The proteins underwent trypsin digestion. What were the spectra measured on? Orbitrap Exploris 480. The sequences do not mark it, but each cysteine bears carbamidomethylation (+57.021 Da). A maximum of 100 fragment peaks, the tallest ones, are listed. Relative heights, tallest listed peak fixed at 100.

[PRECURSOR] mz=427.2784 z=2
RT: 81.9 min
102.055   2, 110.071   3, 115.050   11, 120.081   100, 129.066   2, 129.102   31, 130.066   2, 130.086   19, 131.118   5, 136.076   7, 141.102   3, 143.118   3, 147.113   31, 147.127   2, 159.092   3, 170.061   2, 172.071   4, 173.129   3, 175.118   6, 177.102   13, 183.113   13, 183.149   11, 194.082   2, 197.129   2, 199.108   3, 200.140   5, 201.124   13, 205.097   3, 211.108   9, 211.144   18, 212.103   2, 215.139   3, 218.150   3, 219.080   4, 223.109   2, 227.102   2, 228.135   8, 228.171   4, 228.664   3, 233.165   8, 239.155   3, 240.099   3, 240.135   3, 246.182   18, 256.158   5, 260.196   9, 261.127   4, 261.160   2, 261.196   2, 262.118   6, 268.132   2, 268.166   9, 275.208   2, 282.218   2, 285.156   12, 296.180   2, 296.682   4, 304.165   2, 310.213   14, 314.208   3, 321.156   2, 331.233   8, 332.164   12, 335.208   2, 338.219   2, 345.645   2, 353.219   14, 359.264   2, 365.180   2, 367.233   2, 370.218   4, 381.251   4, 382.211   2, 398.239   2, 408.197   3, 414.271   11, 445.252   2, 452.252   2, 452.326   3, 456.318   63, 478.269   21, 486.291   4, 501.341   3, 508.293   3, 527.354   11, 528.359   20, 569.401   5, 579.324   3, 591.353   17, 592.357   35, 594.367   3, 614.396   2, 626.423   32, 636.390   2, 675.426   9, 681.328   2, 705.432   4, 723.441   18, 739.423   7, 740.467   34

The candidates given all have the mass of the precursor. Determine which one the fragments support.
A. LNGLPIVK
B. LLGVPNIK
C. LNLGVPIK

LNGLPIVK, choice A. Matched b and y ions by option: 11 for A, 4 for B and 9 for C.

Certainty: 99%
Annotated peaks:
ion	m/z
y1	147.113
y2	246.182
y3	359.264
y4	456.318
y4(2+)	228.664
y5	569.401
y6	626.423
y7	740.467
b2	228.135
b3	285.156
b4	398.239
y1-H2O	129.102
y1-NH3	130.086
y2-H2O	228.171
y7-NH3	723.441
b2-NH3	211.108
b3-NH3	268.132
b5-NH3	478.269
b6-NH3	591.353
a2	200.140
int GLP	268.166
int PIV	310.213
int GLPI	381.251
int NGLP	382.211